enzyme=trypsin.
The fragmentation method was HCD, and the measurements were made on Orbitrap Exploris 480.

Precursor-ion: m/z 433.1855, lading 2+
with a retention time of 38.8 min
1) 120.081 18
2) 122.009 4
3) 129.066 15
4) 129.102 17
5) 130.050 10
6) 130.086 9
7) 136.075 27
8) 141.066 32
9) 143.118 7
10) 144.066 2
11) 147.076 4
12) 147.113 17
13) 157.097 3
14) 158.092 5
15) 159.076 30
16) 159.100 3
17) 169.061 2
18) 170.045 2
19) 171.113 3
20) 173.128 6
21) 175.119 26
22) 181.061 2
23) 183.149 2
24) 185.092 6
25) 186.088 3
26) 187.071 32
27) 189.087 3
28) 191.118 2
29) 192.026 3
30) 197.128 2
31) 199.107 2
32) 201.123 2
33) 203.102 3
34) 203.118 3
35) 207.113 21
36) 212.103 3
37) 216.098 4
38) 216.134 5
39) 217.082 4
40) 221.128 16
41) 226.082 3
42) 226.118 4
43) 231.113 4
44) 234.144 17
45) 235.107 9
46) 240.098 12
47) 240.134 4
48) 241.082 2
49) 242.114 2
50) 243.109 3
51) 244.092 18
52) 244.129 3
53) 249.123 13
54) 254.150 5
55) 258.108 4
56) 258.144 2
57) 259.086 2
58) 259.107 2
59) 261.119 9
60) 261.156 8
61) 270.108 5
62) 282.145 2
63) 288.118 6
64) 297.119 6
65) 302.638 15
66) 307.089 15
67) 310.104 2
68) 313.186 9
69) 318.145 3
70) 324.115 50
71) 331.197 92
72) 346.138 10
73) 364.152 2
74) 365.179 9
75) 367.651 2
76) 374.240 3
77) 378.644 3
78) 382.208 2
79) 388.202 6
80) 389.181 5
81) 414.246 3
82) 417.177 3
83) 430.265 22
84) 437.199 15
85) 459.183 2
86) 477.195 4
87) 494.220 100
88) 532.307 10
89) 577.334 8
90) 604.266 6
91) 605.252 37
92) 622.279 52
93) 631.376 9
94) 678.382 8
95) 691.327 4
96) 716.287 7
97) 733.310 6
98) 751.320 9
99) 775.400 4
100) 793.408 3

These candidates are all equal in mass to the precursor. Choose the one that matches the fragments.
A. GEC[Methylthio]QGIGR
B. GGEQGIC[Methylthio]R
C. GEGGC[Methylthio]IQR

Option B. Counting the matched b and y ions gives 2 for A, 7 for B and 4 for C.

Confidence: confident
Fragment assignments:
m/z 158.092: y_1-NH3
m/z 175.119: y_1
m/z 216.098: a_3
m/z 226.082: b_3-H2O
m/z 244.092: b_3
m/z 307.089: y_2-NH3
m/z 324.115: y_2
m/z 367.651: y_6-NH3^2
m/z 437.199: y_3
m/z 477.195: y_4-NH3
m/z 494.220: y_4
m/z 605.252: y_5-NH3
m/z 622.279: y_5
m/z 733.310: y_6-H2O
m/z 751.320: y_6